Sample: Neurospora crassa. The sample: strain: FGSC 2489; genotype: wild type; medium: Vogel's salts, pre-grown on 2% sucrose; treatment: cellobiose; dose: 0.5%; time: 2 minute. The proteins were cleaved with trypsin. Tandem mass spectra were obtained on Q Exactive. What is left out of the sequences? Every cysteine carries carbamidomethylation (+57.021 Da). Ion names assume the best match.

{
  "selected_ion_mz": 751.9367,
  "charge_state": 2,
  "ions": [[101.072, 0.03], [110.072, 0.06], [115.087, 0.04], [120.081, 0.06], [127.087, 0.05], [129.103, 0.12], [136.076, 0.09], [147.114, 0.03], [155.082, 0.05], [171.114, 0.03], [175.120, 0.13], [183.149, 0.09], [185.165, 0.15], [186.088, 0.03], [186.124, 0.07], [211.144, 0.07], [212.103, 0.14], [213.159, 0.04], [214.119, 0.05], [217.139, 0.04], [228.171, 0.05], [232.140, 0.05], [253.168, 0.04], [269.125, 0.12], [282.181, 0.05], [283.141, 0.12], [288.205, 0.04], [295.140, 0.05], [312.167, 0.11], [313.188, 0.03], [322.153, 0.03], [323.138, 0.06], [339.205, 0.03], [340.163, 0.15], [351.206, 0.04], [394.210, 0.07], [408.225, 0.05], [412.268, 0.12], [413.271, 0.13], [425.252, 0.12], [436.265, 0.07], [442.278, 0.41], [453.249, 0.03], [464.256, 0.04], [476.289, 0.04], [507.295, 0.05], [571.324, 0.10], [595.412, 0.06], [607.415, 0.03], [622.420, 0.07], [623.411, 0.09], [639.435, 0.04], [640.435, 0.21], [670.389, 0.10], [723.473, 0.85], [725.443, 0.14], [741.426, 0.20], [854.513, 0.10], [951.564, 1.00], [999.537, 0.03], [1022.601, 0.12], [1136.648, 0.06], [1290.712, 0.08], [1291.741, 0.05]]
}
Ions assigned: 175.120 (y1 +R) | 288.205 (y2 +L) | 442.278 (y4 +PG) | 571.324 (y5 +E) | 670.389 (y6 +V) | 741.426 (y7 +A) | 854.513 (y8 +I) | 951.564 (y9 +P) | 476.289 (y9(2+)) | 1022.601 (y10 +A) | 1136.648 (y11 +N) | 1290.712 (y13 +GP) | 213.159 (b2 +LV) | 425.252 (y4-NH3) | 464.256 (b5-NH3) | 185.165 (a2) | 127.087 (GP-CO internal) | 155.082 (GP internal) | 171.114 (AV internal) | 183.149 (PI-CO internal) | 186.088 (NA internal) | 211.144 (PI internal) | 212.103 (PN internal) | 269.125 (GPN internal) | 282.181 (API internal) | 283.141 (PNA internal) | 340.163 (GPNA internal)
First choice: LVGPNAPIAVEPGLR [secure]
Elemental formula: C68H115N19O19; Calculated mass: 1501.8617 Da; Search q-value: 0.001; Protein: Hydroxymethylglutaryl-CoA synthase (NCU03922, Q1K5Z3); Measured neutral mass: 1501.859 Da; Termini: one end was not made by the enzyme